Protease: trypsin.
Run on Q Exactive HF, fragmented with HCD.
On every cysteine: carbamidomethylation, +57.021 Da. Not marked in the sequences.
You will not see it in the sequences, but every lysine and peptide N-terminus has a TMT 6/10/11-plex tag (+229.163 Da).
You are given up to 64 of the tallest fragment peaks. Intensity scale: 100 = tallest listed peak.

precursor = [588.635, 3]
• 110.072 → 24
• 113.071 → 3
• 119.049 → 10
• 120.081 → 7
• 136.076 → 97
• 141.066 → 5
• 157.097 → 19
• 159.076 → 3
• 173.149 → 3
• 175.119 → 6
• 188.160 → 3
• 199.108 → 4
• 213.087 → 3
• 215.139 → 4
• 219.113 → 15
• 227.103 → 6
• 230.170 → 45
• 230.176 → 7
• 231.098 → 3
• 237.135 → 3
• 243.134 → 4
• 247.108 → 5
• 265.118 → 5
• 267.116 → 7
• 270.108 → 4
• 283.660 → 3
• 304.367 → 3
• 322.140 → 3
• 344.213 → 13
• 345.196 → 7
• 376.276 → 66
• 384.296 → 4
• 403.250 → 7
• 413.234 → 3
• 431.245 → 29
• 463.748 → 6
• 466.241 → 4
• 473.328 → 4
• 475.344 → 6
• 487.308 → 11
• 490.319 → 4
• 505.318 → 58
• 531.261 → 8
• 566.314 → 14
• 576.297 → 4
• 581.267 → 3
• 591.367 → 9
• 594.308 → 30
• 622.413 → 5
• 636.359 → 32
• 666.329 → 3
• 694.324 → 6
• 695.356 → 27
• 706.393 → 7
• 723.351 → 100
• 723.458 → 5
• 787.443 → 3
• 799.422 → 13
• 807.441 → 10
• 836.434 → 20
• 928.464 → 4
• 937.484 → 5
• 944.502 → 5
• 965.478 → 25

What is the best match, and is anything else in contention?
NSYEIEYMEK (confidence 99%)

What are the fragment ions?
376.276 y1; 505.318 y2; 636.359 y3; 799.422 y4; 928.464 y5; 344.213 b1; 431.245 b2; 594.308 b3; 723.351 b4; 836.434 b5; 965.478 b6; 487.308 y2-18; 413.234 b2-18; 576.297 b3-18; 403.250 a2; 566.314 a3; 695.356 a4; 937.484 a6; 215.139 int EI-28; 243.134 int EI; 136.076 Imm-Y; 230.170 cleaved tag

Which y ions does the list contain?
y1, y2, y3, y4 and y5.

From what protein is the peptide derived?
Transforming acidic coiled-coil-containing protein 2 (TACC2, O95359), residues 2521 to 2530.